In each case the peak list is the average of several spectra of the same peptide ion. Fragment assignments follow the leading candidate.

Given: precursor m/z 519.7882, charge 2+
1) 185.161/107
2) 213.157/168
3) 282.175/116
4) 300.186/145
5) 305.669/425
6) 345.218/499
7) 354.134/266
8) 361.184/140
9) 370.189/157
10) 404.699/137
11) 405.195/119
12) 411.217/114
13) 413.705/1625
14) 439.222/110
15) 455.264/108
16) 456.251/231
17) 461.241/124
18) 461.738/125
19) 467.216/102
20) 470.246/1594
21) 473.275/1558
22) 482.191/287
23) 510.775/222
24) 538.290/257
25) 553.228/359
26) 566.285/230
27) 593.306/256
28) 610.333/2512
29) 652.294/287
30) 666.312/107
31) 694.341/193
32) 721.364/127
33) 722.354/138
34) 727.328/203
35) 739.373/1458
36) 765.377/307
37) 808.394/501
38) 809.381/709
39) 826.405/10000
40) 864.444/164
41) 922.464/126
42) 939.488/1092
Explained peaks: 345.22 y3 +AVR, 473.28 y4 +Q, 610.33 y5 +H, 305.67 y5²⁺, 739.37 y6 +E, 370.19 y6²⁺, 826.41 y7 +S, 413.71 y7²⁺, 939.49 y8 +I, 470.25 y8²⁺, 213.16 b2 +VI, 300.19 b3 +S, 566.29 b5 +EH, 694.34 b6 +Q, 765.38 b7 +A, 864.44 b8 +V, 455.26 y4-H2O, 456.25 y4-NH3, 593.31 y5-NH3, 721.36 y6-H2O, 722.35 y6-NH3, 361.18 y6-H2O²⁺, 808.39 y7-H2O, 809.38 y7-NH3, 404.70 y7-H2O²⁺, 405.20 y7-NH3²⁺, 922.46 y8-NH3, 461.24 y8-H2O²⁺, 461.74 y8-NH3²⁺, 282.18 b3-H2O, 411.22 b4-H2O, 185.16 a2, 538.29 a5, 510.78 parent-H2O²⁺, 354.13 int(SEH), 467.22 int(ISEH), 482.19 int(SEHQ)
Hits:
1. VISEHQAVR, 99%
Modified residues: none
Molecular formula: C44H75N15O14
Calculated mass: 1037.5618 Da
Matched intensity: 96%
Cleavages seen: 8 of 8

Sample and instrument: The specimen is from Zea mays. Ion dissociation was performed by CID.